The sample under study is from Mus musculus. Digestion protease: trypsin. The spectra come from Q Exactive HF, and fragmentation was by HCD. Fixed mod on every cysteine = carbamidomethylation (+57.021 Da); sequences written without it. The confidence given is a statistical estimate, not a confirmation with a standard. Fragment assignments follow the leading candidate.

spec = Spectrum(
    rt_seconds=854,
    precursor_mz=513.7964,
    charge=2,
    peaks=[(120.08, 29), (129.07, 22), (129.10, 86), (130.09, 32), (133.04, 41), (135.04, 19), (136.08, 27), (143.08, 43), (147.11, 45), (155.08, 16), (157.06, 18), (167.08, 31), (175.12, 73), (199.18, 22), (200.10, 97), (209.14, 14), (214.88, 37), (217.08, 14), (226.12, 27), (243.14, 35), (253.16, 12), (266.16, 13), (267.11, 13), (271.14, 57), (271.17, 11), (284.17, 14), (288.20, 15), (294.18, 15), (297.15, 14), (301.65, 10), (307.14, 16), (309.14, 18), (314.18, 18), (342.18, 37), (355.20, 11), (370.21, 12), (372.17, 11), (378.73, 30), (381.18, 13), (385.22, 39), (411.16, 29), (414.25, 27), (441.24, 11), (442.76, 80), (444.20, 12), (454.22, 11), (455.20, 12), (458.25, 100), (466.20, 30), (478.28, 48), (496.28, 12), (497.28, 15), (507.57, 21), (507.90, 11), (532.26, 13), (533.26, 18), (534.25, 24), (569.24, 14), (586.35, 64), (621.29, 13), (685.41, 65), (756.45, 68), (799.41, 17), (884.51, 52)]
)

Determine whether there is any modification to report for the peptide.
No, none.

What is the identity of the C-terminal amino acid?
Residue: arginine (R).

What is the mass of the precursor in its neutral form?
In daltons, 1025.578, from (m/z − 1.00728) × 2.

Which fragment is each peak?
y1 +R: 175.12
y3 +PW: 458.25
y5 +VK: 685.41
y6 +A: 756.45
y6^2: 378.73
y7^2 +A: 414.25
y8 +G: 884.51
y8^2: 442.76
y9^2 +A: 478.28
b2 +AA: 143.08
b3 +G: 200.10
b4 +A: 271.14
b5 +A: 342.18
a4: 243.14
a5: 314.18
internal AG: 129.07

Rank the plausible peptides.
AAGAAVKPWR
P(correct): 99%